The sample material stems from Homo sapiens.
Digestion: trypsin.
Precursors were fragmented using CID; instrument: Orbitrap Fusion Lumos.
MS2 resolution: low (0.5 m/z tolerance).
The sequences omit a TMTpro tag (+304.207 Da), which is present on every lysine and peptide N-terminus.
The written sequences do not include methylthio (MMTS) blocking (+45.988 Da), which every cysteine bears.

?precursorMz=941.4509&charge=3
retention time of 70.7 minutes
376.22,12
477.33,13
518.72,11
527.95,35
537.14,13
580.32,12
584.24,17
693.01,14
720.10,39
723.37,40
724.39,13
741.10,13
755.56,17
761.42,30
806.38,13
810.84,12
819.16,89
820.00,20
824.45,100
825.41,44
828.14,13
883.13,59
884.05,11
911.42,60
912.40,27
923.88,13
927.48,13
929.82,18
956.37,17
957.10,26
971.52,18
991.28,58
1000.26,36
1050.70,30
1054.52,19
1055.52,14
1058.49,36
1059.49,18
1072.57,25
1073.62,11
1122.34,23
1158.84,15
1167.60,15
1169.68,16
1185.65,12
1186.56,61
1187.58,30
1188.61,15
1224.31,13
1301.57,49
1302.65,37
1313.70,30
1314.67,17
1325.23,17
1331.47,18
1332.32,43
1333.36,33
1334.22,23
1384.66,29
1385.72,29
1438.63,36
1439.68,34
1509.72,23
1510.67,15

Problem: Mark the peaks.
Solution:
- y9, 911.42
- y10 +F, 1058.49
- y11 +Q, 1186.56
- y12 +D, 1301.57
- y13 +H, 1438.63
- y13(2+), 720.10
- y14 +A, 1509.72
- y14(2+), 755.56
- y19(2+), 1050.70
- y21(2+) +TD, 1158.84
- y22(2+) +M, 1224.31
- b1 +A, 376.22
- b4 +MTD, 723.37
- b6 +TF, 971.52
- b7 +T, 1072.57
- b8 +L, 1185.65
- b9 +Q, 1313.70
- b10 +A, 1384.66
- b10(2+), 693.01
- b11(2+) +H, 761.42
- b13(2+) +DQ, 883.13
- b14(2+) +F, 956.37
- b17(2+) +SPF, 1122.34
- b7-H2O, 1054.52
- b8-H2O, 1167.60
- y6 or a3, 580.32
- b5-H2O or y8-H2O, 806.38
- b12(2+) or y15(2+), 819.16
- b5 or y8, 824.45
- y18(2+) or b15(2+), 1000.26
- b4 iso1, 724.39
- y9 iso1, 912.40
- b7-H2O iso1, 1055.52
- y10 iso1, 1059.49
- b7 iso1, 1073.62
- y11 iso1, 1187.58
- y12 iso1, 1302.65
- b9 iso1, 1314.67
- b10 iso1, 1385.72
- y13 iso1, 1439.68
- y14 iso1, 1510.67

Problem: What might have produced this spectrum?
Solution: AMTDTFTLQAHDQFSPFSSSSGR (near certain, 99%)

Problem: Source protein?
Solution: Methylcrotonoyl-CoA carboxylase subunit alpha, mitochondrial (MCCC1, Q96RQ3), residues 521 to 543.